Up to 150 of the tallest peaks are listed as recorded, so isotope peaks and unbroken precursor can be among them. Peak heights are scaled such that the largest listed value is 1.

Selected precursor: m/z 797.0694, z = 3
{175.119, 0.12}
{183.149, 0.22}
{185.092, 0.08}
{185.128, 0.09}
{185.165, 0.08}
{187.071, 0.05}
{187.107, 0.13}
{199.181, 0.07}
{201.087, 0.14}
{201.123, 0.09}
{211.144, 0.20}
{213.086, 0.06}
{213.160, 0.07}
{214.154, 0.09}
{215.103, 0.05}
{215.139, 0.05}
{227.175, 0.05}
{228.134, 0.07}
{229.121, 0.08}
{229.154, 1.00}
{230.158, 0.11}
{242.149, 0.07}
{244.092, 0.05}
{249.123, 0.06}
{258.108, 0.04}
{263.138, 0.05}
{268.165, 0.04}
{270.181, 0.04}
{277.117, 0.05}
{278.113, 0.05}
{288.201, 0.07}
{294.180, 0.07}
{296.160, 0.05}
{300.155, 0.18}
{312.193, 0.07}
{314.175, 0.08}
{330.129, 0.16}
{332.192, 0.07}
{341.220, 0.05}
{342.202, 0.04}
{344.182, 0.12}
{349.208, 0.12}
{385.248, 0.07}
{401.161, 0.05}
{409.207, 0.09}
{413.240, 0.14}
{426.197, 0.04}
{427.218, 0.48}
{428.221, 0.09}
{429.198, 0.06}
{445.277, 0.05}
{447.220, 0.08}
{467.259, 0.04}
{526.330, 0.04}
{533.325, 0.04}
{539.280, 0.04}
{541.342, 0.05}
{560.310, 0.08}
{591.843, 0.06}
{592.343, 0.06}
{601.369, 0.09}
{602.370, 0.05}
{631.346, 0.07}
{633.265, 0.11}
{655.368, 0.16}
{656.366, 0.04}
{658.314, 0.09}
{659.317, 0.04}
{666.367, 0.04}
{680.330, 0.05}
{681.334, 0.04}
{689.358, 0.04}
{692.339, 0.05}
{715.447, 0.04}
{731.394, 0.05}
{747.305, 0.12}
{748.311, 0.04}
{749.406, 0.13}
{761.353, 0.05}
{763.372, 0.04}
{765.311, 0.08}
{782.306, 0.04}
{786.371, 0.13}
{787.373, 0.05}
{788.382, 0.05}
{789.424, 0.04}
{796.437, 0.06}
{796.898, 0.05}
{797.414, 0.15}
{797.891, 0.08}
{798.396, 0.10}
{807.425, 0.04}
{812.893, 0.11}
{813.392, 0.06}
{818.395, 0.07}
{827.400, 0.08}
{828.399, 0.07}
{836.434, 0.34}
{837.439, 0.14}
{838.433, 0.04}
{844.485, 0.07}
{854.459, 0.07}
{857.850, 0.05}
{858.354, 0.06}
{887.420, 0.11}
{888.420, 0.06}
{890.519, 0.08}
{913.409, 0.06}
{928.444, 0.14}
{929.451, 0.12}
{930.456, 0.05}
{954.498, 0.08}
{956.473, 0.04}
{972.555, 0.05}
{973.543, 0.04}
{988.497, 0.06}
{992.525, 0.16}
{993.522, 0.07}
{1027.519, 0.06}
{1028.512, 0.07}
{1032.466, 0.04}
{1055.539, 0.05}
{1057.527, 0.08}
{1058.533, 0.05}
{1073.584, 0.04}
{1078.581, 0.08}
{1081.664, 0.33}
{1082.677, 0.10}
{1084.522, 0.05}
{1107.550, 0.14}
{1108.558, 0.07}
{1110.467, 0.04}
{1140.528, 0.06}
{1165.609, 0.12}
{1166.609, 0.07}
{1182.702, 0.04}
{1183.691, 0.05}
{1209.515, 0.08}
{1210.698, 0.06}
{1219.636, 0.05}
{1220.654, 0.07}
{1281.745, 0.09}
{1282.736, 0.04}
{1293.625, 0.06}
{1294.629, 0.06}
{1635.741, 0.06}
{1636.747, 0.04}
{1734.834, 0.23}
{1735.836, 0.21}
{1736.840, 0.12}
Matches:
1. LADLIEQAVEHPDM[Oxidation]GVPLTDPI	firm
Modifications: oxidation on M14; Precursor mass error: -0.8 ppm; Explained intensity: 27%
Assignments: y2 229.154 | y4-H2O 427.218 | b16 1734.834 | b16 isotope 1735.836 | y2-H2O 211.144 | b3 300.155 | b6 655.368 | b4 413.240 | y3 344.182 | b16 2nd isotope 1736.840 | y2 isotope 230.158 | y4-H2O isotope 428.221 | b2 185.128 | b8 854.459 | int. PLT-H2O 294.180 | int. PLT 312.193 | b15^2 818.395 | b11 1219.636 | b5 526.330 | b6 isotope 656.366 | int. DLI 342.202
Probable co-eluting peptide: EAIAEPLNVIVEAVK (2+), giving b2 201.087 | b8 838.433 | y10 1081.664 | y11 1210.698 | y12 1281.745

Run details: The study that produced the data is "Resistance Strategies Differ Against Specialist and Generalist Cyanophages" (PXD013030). The sample: organism: Synechococcus; treatment: uninfected. The proteins were cleaved with trypsin. The instrument was Q Exactive, and the fragmentation method was HCD.